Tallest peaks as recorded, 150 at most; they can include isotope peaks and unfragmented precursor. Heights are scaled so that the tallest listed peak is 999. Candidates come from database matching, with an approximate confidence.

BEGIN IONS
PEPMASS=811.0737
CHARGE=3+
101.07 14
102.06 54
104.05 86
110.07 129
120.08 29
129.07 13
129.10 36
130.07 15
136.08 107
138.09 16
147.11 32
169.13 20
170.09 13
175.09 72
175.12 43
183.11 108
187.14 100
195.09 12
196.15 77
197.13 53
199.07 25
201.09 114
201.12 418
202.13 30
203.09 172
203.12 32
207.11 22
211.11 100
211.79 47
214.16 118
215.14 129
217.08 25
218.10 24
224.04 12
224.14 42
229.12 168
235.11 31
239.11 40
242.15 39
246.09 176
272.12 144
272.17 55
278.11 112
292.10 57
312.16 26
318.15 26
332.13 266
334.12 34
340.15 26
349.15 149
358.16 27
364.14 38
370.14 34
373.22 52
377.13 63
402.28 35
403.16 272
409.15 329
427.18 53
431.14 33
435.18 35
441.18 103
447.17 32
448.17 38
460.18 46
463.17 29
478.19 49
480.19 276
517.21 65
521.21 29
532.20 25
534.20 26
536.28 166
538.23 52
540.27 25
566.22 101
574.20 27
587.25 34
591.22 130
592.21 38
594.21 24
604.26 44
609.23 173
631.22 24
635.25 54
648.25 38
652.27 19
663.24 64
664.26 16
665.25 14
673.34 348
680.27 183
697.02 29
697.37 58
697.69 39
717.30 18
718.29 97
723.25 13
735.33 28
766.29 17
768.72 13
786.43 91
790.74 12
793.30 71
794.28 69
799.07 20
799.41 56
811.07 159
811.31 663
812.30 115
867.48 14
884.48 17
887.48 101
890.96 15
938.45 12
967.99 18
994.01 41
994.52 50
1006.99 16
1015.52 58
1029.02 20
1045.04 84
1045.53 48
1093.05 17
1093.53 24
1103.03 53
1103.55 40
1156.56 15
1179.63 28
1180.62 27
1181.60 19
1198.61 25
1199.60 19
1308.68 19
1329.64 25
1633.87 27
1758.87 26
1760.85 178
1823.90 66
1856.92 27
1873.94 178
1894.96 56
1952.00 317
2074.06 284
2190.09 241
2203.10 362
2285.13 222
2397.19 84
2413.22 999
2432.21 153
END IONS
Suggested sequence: EVESLIGRGQEMSQTIHYTPR (firm, 99%)
Error: +1.3 ppm
Matched intensity: 30%
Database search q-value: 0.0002
From protein: Negative regulator of genetic competence ClpC/MecB (clpC, P37571)
Position in protein: 63-83
Observed mass: 2430.199 Da
Order taken from the database: E1-V2, G7-R8, G9-E11
Interpreted peaks:
- y1+ +R, 175.12
- y2+ +P, 272.17
- y3+ +T, 373.22
- y4+ +Y, 536.28
- y5+ +H, 673.34
- y6+ +I, 786.43
- y7+ +T, 887.48
- y8+ +Q, 1015.52
- y15+, 1760.85
- y16+ +I, 1873.94
- y17++ +L, 994.01
- y18+ +S, 2074.06
- y19+ +E, 2203.10
- b2+ +EV, 229.12
- b3+ +E, 358.16
- b8+, 884.48
- b11+ +GQE, 1198.61
- b12+ +M, 1329.64
- b16+, 1758.87
- y16-NH3+, 1856.92
- y18-NH3++, 1029.02
- y19-H2O++, 1093.05
- y19-NH3++, 1093.53
- y20-NH3+, 2285.13
- b2-H2O+, 211.11
- b3-H2O+, 340.15
- b4-H2O+, 427.18
- b5-H2O+, 540.27
- a1+, 102.06
- a2+, 201.12
- prec+++, 811.07
- imm Q, 101.07
- imm M, 104.05
- imm H, 110.07
- imm Y, 136.08
- a2+ isotope, 202.13

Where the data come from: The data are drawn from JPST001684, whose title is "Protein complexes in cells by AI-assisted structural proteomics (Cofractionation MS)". Organism: Bacillus subtilis subsp. subtilis str. 168. Experimental condition: strain: 168. The protease here was trypsin. What were the spectra measured on? Q Exactive.